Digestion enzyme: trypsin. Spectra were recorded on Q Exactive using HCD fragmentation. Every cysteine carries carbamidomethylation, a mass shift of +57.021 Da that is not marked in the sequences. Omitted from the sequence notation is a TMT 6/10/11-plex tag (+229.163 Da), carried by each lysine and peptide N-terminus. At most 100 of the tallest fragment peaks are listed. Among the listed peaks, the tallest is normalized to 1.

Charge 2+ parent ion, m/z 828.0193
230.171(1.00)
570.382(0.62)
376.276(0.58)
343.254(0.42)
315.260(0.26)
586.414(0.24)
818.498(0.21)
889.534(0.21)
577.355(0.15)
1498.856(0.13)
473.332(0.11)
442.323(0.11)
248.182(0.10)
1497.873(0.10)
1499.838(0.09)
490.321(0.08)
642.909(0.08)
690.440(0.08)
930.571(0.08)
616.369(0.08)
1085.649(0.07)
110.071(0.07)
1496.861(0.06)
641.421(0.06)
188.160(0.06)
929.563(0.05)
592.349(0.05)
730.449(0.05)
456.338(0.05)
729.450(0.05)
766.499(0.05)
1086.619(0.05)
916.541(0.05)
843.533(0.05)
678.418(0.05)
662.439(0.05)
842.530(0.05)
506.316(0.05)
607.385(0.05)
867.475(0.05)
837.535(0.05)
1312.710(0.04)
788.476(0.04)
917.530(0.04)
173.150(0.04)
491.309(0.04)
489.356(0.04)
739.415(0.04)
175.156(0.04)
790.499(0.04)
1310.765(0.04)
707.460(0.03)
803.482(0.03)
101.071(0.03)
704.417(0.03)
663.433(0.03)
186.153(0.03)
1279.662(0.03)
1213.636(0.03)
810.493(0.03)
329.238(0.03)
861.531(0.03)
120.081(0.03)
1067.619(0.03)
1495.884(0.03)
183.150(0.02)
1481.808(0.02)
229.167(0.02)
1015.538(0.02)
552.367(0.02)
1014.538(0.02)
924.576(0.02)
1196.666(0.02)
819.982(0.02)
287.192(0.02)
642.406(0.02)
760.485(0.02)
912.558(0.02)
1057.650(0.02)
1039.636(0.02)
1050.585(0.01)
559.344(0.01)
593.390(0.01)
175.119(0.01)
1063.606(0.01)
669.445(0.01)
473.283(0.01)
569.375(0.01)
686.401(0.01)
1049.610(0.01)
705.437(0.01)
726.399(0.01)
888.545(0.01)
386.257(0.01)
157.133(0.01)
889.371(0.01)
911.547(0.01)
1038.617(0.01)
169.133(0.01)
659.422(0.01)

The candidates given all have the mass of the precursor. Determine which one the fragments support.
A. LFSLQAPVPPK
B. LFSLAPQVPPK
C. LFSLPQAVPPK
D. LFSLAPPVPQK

Candidate A, LFSLQAPVPPK.

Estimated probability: 99%
Fragment assignments: 101.071 is Q immonium, 120.081 is F immonium, 230.171 is cleaved tag, 315.260 is a1, 343.254 is b1, 376.276 is y1, 473.332 is y2, 490.321 is b2, 552.367 is y3-H2O, 559.344 is b3-H2O, 570.382 is y3, 577.355 is b3, 669.445 is y4, 690.440 is b4, 766.499 is y5, 790.499 is a5, 818.498 is b5, 837.535 is y6, 889.534 is b6, 1085.649 is b8